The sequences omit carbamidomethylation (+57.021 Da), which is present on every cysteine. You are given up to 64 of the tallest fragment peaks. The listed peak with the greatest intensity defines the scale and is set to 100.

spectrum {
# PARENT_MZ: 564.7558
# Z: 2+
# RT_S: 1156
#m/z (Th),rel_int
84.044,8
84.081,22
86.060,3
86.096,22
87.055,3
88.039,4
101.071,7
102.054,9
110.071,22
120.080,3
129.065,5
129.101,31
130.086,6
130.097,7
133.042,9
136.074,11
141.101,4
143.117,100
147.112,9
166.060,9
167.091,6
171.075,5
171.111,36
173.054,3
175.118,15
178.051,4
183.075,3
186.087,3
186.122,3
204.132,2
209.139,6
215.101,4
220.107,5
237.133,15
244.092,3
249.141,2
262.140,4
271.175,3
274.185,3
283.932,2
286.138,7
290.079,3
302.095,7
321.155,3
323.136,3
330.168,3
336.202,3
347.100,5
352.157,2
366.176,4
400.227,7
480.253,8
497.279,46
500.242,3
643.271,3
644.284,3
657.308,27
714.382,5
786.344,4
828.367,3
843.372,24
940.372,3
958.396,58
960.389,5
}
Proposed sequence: AVDGECPPQR
Confidence: high
Alternative assignments: nothing close
Monoisotopic mass: 1127.5030 Da | Intensity explained: 59% | Backbone bonds with an ion: 7 of 9 | From protein: Multifunctional protein CAD (CAD, P27708) | Location: 1369-1378 | Precursor neutral mass: 1127.497 Da | Order taken from the database: A1-V2, P8-Q9
Matched peaks:
- Imm-E-H2O, 84.044
- Imm-D, 88.039
- Imm-Q, 101.071
- Imm-E, 102.054
- Imm-C(cam), 133.042
- a2, 143.117
- b2, 171.111
- internal-DG, 173.054
- y1, 175.118
- internal-VD, 215.101
- b3, 286.138
- internal-EC, 290.079
- internal-DGE, 302.095
- internal-GEC, 347.100
- y3, 400.227
- y4-NH3, 480.253
- y4, 497.279
- y5, 657.308
- y6, 786.344
- y7, 843.372
- y8, 958.396

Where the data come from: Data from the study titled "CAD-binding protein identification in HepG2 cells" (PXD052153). Organism of origin: Homo sapiens. Anti-FLAG M2 agarose pull-down of FLAG-CAD from HepG2 cells, washed in ammonium bicarbonate, on-bead DTT/IAA reduction-alkylation and trypsin digestion, C18 cleanup; LC-MS/MS on Q Exactive. Recorded for this sample: strain: HepG2; material: cell lysate; genotype: stable expression of FLAG-tagged CAD; treatment: pull-down with bait FLAG-CAD; extract: anti-FLAG M2 affinity purification, on-bead tryptic digest. Protease: trypsin. Spectra were acquired by HCD fragmentation; the instrument was Q Exactive.